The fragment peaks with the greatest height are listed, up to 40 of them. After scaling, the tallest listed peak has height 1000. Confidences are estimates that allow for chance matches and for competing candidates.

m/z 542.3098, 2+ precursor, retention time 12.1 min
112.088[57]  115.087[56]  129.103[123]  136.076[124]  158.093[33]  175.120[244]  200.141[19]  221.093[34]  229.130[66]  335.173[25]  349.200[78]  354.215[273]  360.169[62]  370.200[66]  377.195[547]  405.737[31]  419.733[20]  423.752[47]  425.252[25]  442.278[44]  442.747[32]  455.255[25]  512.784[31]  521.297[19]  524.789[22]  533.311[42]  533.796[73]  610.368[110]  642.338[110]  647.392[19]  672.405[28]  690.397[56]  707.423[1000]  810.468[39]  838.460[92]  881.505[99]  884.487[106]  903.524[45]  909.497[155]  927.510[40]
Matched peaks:
* 707.423 = y7
* 377.195 = b3
* 354.215 = y7^2+
* 175.120 = y1
* 909.497 = b9
* 136.076 = imm(Y)
* 610.368 = y6
* 642.338 = b6
* 881.505 = a9
* 838.460 = b8
* 349.200 = a3
* 533.796 = p-NH3^2+
* 370.200 = b7^2+
* 229.130 = y2-NH3
* 360.169 = b3-NH3
* 112.088 = imm(R-NH3)
* 690.397 = y7-NH3
* 423.752 = y8-NH3^2+
* 903.524 = y9-NH3
* 442.278 = y4
* 533.311 = internal PPAPVA
* 810.468 = a8
* 221.093 = b2
* 158.093 = y1-NH3
* 425.252 = y4-NH3
* 455.255 = b9^2+
* 419.733 = b8^2+
Leading candidate: YGRPPAPVAR
Chance of being right: 99%
Mods: none; Theoretical neutral mass: 1082.5985 Da; Matched intensity: 87%; Cleavages seen: 7 of 9; Protein: Acetyl-CoA carboxylase (DEACI_2500, A0A8S0WGS3); Protein positions: 373-382; Observed mass: 1082.605 Da; Order taken from the database: Y1-G2, P5-A6

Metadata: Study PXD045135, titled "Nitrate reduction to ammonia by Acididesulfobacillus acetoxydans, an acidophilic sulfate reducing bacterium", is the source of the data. organism=Acididesulfobacillus acetoxydans. Sample details: strain: DSM 29876; material: cells; medium: anoxic basal medium with glycerol and yeast extract; time: mid-exponential phase; treatment: sulfate as electron acceptor (20 mM sulfate). Digest: trypsin. Fragmentation: HCD; instrument: Orbitrap Exploris 480.